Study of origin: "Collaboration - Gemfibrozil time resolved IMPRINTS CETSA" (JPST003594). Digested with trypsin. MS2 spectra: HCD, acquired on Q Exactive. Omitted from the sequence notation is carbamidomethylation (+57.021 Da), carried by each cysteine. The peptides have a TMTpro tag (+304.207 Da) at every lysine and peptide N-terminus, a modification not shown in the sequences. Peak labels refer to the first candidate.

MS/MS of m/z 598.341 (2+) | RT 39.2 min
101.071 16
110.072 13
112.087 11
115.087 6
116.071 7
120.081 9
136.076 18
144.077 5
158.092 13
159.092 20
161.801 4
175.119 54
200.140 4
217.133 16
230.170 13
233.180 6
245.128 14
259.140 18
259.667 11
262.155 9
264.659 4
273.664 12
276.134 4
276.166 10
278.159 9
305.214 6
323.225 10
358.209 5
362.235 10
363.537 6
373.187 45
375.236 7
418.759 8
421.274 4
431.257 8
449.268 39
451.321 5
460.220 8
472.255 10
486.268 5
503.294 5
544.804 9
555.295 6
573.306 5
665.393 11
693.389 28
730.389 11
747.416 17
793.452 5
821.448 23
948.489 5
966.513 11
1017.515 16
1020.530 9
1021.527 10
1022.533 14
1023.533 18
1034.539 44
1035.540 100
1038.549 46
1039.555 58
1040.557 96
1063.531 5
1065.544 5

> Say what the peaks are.
101.071: imm. Q, 112.087: imm. R-NH3, 120.081: imm. F, 158.092: y1-NH3+, 175.119: y1+, 259.140: y2-NH3+, 276.166: y2+, 305.214: intact tag, 358.209: y3-NH3+, 362.235: b1+, 373.187: internal-PFQ, 375.236: y3+, 421.274: a2+, 431.257: b2-H2O+, 449.268: b2+, 460.220: internal-SPFQ, 472.255: internal-PFQV, 486.268: y4-NH3+, 503.294: y4+, 573.306: internal-PFQVT, 665.393: a4+, 693.389: b4+, 730.389: y6-NH3+, 747.416: y6+, 793.452: a5+, 821.448: b5+

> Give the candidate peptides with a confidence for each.
GSPFQVTR
Confidence in the match: very strong, 99%
Other contenders: n/a